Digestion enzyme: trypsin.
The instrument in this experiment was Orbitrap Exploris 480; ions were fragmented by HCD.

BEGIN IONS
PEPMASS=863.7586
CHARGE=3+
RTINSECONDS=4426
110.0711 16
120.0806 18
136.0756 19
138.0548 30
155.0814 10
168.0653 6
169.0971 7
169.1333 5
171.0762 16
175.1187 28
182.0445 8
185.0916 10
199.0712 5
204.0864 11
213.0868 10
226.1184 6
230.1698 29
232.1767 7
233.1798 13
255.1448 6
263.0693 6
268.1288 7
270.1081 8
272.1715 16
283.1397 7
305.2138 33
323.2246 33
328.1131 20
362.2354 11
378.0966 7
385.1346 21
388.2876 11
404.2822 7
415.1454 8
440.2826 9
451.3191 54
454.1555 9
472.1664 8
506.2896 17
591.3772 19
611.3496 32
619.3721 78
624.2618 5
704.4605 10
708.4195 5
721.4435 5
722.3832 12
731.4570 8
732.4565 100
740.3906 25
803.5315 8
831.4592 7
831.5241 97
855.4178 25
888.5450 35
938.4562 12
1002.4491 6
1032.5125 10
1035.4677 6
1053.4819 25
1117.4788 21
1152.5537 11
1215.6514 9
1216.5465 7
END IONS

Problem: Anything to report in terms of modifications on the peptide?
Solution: Yes, specifically a TMTpro tag on the N-terminus, oxidation on M15, carbamidomethylation on C18 and a TMTpro tag on K19.

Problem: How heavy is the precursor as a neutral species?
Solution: In daltons, 2588.254, from (m/z − 1.00728) × 3.

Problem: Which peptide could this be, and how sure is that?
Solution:
- (+304.21)-GSGIIVGPDDSAVDM(+15.99)DEC(+57.02)K(+304.21)	0.99

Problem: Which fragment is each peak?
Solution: 155.0814 [internal-GP]; 185.0916 [internal-PD-CO]; 213.0868 [internal-PD]; 263.0693 [internal-DM(+15.99)]; 270.1081 [internal-GPD]; 305.2138 [cleaved tag]; 328.1131 [internal-PDD]; 362.2354 [b1]; 378.0966 [internal-DM(+15.99)D]; 385.1346 [internal-GPDD]; 415.1454 [internal-PDDS]; 451.3191 [y1]; 506.2896 [b3]; 591.3772 [a4]; 611.3496 [y2]; 619.3721 [b4]; 704.4605 [a5]; 722.3832 [y3-H2O]; 732.4565 [b5]; 740.3906 [y3]; 803.5315 [a6]; 831.5241 [b6]; 855.4178 [y4]; 888.5450 [b7]; 938.4562 [y5-CH4SO]; 1002.4491 [y5]; 1053.4819 [y6-CH4SO]; 1117.4788 [y6]; 1152.5537 [y7-CH4SO]; 1215.6514 [b10]; 1216.5465 [y7]

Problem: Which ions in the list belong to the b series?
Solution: b1, b3, b4, b5, b6, b7 and b10.